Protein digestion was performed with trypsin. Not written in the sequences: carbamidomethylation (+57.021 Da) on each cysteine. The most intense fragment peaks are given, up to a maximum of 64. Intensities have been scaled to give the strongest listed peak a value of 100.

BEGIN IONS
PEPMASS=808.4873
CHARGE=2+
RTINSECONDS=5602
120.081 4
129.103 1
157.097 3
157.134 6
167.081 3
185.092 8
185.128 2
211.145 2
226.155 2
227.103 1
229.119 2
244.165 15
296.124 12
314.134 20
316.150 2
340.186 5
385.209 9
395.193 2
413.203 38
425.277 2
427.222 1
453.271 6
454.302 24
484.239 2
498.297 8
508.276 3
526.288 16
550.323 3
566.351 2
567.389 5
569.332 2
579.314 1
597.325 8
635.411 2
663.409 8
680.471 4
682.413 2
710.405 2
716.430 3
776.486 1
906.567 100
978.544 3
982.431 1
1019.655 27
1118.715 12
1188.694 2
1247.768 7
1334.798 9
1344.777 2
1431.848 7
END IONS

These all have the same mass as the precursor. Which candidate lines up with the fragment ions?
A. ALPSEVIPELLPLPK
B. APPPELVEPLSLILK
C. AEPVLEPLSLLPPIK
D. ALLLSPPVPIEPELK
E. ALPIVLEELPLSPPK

Answer: A
For the b and y ions, the match counts are 14 for A, 0 for B, 3 for C, 3 for D and 5 for E.

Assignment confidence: 99%
Ion assignments: 244.165 y(2)+; 454.302 y(4)+; 567.389 y(5)+; 680.471 y(6)+; 906.567 y(8)+; 1019.655 y(9)+; 1118.715 y(10)+; 1247.768 y(11)+; 1334.798 y(12)+; 1431.848 y(13)+; 716.430 y(13)++; 185.128 b(2)+; 597.325 b(6)+; 710.405 b(7)+; 129.103 y(1)-H2O+; 226.155 y(2)-H2O+; 579.314 b(6)-H2O+; 157.134 a(2)+; 569.332 a(6)+; 682.413 a(7)+; 157.097 int. PS-CO; 167.081 int. PS-H2O; 185.092 int. PS; 211.145 int. LP; 227.103 int. PE; 229.119 int. EV; 296.124 int. PSE-H2O; 314.134 int. PSE; 316.150 int. SEV; 340.186 int. IPE; 413.203 int. PSEV; 427.222 int. LPSE; 453.271 int. IPEL; 526.288 int. PSEVI; 550.323 int. PELLP; 663.409 int. PELLPL